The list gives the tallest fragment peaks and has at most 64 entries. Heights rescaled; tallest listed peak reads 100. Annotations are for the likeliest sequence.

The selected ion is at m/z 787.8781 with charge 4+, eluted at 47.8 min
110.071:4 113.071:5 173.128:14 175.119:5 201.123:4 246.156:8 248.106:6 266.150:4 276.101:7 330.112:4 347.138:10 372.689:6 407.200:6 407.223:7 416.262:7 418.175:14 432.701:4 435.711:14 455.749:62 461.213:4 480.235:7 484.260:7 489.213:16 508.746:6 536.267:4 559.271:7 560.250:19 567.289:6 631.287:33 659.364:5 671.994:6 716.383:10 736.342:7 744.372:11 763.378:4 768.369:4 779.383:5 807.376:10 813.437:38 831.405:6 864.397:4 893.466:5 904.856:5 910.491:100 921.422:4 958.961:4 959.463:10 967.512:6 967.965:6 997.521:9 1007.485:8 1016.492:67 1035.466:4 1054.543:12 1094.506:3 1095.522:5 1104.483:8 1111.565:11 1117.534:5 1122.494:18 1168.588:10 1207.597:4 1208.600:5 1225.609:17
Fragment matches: y(1) +R = 175.12, y(2) +A = 246.16, y(4) +AV = 416.26, y(6) +GW = 659.36, y(7) +G = 716.38, y(8) +P = 813.44, y(8)²⁺ = 407.22, y(9) +P = 910.49, y(9)²⁺ = 455.75, y(10) +S = 997.52, y(11) +G = 1054.54, y(12) +G = 1111.57, y(13) +G = 1168.59, y(14) +G = 1225.61, y(25)²⁺ = 967.97, y(28)²⁺ +GTP = 1095.52, b(2) +[Carbamidomethyl]-M[Oxidation]A = 276.10, b(3) +A = 347.14, b(4) +A = 418.18, b(5) +A = 489.21, b(6) +A = 560.25, b(7) +A = 631.29, b(8) +L = 744.37, b(9) +S = 831.41, b(11) +GA = 959.46, b(12) +G = 1016.49, b(13) +T = 1117.53, y(9)-NH3 = 893.47, y(14)-H2O = 1207.60, y(25)-H2O²⁺ = 958.96, y(26)-H2O²⁺ = 1007.49, b(7)-CH4SO = 567.29, a(2) = 248.11, int(LS-CO) = 173.13, int(LS) = 201.12, int(PPA) = 266.15, y(14)-H2O iso1 = 1208.60
Best match: [Carbamidomethyl]-M[Oxidation]AAAAAALSGAGTPPAGGGAGGGGAGGGGSPPGGWAVAR
Probability correct: 0.75
Observed mass: 3147.483 Da

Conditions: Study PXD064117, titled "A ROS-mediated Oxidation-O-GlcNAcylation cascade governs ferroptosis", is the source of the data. The specimen is from Homo sapiens. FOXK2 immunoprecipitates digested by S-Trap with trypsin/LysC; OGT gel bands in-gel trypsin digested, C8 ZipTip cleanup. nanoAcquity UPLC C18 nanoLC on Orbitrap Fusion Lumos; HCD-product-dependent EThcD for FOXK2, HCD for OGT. Experimental condition: material: immunoprecipitated FOXK2 protein; extract: FOXK2 immunoprecipitation, S-Trap digest. Protease for the digest: trypsin. Instrument: Orbitrap Fusion Lumos, HCD.